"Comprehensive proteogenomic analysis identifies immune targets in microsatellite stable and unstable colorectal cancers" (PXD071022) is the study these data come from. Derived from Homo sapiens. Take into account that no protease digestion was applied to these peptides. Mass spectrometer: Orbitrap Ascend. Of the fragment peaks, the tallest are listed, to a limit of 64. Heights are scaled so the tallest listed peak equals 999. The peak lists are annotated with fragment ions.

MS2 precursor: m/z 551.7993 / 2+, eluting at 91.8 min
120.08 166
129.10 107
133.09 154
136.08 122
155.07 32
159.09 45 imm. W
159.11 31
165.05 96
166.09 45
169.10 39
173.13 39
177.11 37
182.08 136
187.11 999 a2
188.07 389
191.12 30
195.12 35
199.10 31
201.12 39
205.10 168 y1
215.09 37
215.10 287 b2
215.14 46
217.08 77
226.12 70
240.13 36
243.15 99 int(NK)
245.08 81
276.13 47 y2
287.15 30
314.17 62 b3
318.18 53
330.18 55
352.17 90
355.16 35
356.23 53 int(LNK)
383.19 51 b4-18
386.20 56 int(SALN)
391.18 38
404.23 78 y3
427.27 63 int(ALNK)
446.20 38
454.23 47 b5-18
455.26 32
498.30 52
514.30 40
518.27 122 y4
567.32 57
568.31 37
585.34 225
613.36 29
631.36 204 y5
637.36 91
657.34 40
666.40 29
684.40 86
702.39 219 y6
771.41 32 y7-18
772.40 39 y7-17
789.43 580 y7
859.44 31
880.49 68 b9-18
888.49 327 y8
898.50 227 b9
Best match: DVVSALNKAW 0.99
Formula: C50H79N13O15
Precursor error: +2.0 ppm
Bonds covered: 8 of 9
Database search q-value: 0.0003
Neutral mass: 1101.584 Da